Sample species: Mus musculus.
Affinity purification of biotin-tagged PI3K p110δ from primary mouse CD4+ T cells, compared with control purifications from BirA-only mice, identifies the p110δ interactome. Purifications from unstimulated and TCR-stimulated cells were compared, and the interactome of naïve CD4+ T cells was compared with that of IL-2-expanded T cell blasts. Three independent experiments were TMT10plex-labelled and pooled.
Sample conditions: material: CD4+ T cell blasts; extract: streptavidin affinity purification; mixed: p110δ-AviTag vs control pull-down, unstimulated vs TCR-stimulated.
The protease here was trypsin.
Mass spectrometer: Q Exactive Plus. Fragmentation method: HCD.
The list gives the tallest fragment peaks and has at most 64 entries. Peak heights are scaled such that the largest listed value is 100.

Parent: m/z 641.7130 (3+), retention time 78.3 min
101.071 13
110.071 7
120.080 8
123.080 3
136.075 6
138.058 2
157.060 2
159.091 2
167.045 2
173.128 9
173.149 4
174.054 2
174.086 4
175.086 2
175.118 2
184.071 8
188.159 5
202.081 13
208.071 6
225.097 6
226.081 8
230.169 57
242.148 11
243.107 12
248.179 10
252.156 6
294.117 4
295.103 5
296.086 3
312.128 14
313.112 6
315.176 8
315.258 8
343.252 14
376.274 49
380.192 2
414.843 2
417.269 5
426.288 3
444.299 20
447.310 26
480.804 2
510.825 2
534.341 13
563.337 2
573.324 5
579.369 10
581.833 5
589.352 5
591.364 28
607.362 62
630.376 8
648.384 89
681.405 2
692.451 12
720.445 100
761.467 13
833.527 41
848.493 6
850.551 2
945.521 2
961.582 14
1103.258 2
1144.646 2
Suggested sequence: (tmt)-LTYLLQNSLGGSAK(tmt)
Conf.: near certain
Molecular formula: C81[13C]8H149N19[15N]2O25; Share of listed intensity explained: 80%; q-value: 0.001; Precursor neutral mass: 1922.117 Da; Order taken from the database: none
Fragment matches: [(101.071, "immonium Q"), (136.075, "immonium Y"), (174.086, "int(NS-CO)"), (184.071, "int(NS-H2O)"), (202.081, "int(NS)"), (230.169, "cleaved tag"), (242.148, "int(LQ)"), (243.107, "int(QN)"), (315.258, "a1"), (343.252, "b1"), (376.274, "y1"), (426.288, "b2-H2O"), (444.299, "b2"), (447.310, "y2"), (534.341, "y3"), (579.369, "a3"), (589.352, "b3-H2O"), (591.364, "y4"), (607.362, "b3"), (630.376, "y5-H2O"), (648.384, "y5"), (692.451, "a4"), (720.445, "b4"), (761.467, "y6"), (833.527, "b5"), (848.493, "y7"), (945.521, "y8-NH3"), (961.582, "b6"), (1144.646, "b8-H2O")]